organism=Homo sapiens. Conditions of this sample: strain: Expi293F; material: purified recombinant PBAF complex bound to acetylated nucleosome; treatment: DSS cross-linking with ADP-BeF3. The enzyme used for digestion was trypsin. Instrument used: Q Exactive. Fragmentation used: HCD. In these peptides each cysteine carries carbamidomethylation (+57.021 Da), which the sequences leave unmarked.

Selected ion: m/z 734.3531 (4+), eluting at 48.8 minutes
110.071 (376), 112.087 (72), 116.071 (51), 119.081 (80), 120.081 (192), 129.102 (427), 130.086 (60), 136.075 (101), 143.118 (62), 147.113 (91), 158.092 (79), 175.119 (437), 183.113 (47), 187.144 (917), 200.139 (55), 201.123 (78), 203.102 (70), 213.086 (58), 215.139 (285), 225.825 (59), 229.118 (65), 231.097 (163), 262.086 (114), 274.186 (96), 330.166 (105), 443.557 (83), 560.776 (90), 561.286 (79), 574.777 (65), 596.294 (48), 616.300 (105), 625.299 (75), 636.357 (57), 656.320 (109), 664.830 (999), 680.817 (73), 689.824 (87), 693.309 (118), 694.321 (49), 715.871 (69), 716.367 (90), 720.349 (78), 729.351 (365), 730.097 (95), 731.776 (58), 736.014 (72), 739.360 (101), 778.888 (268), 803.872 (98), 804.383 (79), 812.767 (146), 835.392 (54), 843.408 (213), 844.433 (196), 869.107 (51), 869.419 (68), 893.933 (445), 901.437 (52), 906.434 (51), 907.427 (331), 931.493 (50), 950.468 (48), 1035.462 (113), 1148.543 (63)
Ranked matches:
1. TLDTAKEM(ox)EITEVEPPGRLDSSTQDR [99%]
Mods: oxidation on M8 | Theoretical neutral mass: 2933.3924 Da | Intensity explained: 69% | Bonds covered: 13 of 25 | Protein: Bromodomain-containing protein 7 (BRD7, Q9NPI1) | Residues: 492-517 | Species: Homo sapiens | Observed mass: 2933.383 Da | Order taken from the database: T1-L2, A5-M8, P16-D20, S21-D25
Interpreted peaks:
- 112.087: immonium R-NH3
- 158.092: y1-NH3
- 175.119: y1
- 187.144: a2
- 200.139: internal-AK
- 201.123: internal-LD-CO
- 203.102: internal-TE-CO
- 213.086: internal-TE-H2O
- 215.139: b2
- 229.118: internal-LD
- 231.097: internal-TE
- 330.166: b3
- 443.557: y12 3+
- 574.777: b10 2+
- 596.294: y16 3+
- 616.300: y11 2+
- 625.299: b11 2+
- 656.320: y12-NH3 2+
- 664.830: y12 2+
- 680.817: b12-H2O 2+
- 689.824: b12 2+
- 693.309: y6
- 720.349: y13-H2O 2+
- 729.351: y13 2+
- 730.097: parent-NH3 4+
- 739.360: b13 2+
- 778.888: y14 2+
- 803.872: b14 2+
- 835.392: y22 3+
- 843.408: y15 2+
- 893.933: y16 2+
- 906.434: b8
- 907.427: y24 3+
- 950.468: y17 2+
- 1035.462: b9
- 1148.543: b10